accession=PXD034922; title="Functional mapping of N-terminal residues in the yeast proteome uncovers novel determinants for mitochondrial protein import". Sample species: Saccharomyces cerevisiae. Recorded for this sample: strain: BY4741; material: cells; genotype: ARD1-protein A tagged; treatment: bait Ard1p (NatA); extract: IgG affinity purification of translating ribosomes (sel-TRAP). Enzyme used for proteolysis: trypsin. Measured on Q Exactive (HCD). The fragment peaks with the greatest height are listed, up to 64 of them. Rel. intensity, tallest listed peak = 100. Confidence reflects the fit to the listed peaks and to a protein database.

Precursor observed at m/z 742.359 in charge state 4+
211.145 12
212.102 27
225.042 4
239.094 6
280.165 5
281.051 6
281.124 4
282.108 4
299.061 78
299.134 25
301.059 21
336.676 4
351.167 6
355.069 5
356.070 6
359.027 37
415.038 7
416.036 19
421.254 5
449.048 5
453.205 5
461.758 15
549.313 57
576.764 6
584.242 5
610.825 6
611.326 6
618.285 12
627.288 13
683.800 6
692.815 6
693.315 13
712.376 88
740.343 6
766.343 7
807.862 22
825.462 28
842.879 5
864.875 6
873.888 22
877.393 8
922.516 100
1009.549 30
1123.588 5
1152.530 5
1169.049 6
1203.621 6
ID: DLSHMVGHFQTMFTNPNSPLYGAVFR
Estimated confidence: 0.99
PTMs: none
Calculated mass: 2965.4004 Da
Share of listed intensity explained: 69%
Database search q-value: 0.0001
Protein's organism: Saccharomyces cerevisiae
Measured neutral mass: 2965.407 Da
Order not shown by the fragments: D1-H4, V6-G7, F9-Q10, T14-N15, G22-A23, V24-R26
Annotated peaks: 421.254 (y3) | 549.313 (y5) | 712.376 (y6) | 825.462 (y7) | 922.516 (y8) | 461.758 (y8^2+) | 1009.549 (y9) | 1123.588 (y10) | 610.825 (y11^2+) | 453.205 (b4) | 584.242 (b5) | 740.343 (b7) | 877.393 (b8) | 1152.530 (b10) | 576.764 (b10^2+) | 627.288 (b11^2+) | 692.815 (b12^2+) | 766.343 (b13^2+) | 873.888 (b15^2+) | 1203.621 (y11-NH3) | 618.285 (b11-H2O^2+) | 683.800 (b12-H2O^2+) | 807.862 (b14-H2O^2+) | 864.875 (b15-H2O^2+) | 211.145 (int(PL)) | 212.102 (int(NP)) | 281.124 (int(PNS-H2O)) | 299.134 (int(PNS)) | 611.326 (y11^2+ iso1)